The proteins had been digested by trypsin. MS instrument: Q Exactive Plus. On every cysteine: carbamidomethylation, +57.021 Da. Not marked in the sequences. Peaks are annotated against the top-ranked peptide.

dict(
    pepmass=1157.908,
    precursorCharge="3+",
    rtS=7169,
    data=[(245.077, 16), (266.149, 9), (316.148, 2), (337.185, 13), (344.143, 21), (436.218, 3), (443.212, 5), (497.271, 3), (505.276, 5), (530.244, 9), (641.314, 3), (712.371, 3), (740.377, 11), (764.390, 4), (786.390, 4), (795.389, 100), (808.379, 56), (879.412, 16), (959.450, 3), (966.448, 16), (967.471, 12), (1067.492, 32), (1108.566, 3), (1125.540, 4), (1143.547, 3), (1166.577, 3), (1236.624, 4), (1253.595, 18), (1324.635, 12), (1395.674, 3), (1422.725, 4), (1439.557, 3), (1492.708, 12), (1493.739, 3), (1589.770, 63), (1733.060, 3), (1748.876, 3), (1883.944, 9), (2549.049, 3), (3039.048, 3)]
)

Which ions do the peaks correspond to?
m/z 795.389: y17++
m/z 1589.770: y17+
m/z 808.379: y8+
m/z 1067.492: y11+
m/z 344.143: b3+
m/z 1253.595: y13+
m/z 966.448: y10+
m/z 879.412: y9+
m/z 245.077: b2+
m/z 337.185: internal-APPA
m/z 1492.708: y16+
m/z 1324.635: y14+
m/z 740.377: b7+
m/z 530.244: b5+
m/z 266.149: internal-APP
m/z 443.212: b4+
m/z 786.390: y17-H2O++
m/z 1236.624: b12+
m/z 1166.577: y12+
m/z 497.271: internal-PSALQ
m/z 1108.566: b11+
m/z 1395.674: y15+
m/z 436.218: y4+
m/z 316.148: a3+

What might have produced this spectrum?
DEVVSPLPSALQGSSGSLSAPPAASVTSAPSTSSSSR
Certainty: 0.99
Alternatives: -

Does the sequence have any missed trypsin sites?
Zero missed sites.

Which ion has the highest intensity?
The identity of the m/z 795.389 peak is y17++: the last 17 residues (PPAASVTSAPSTSSSSR), charge 2+.

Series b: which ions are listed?
b2, b3, b4, b5, b7, b11 and b12.

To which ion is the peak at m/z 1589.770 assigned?
m/z 1589.770, ion y17+, the last 17 residues (PPAASVTSAPSTSSSSR), charge 1+.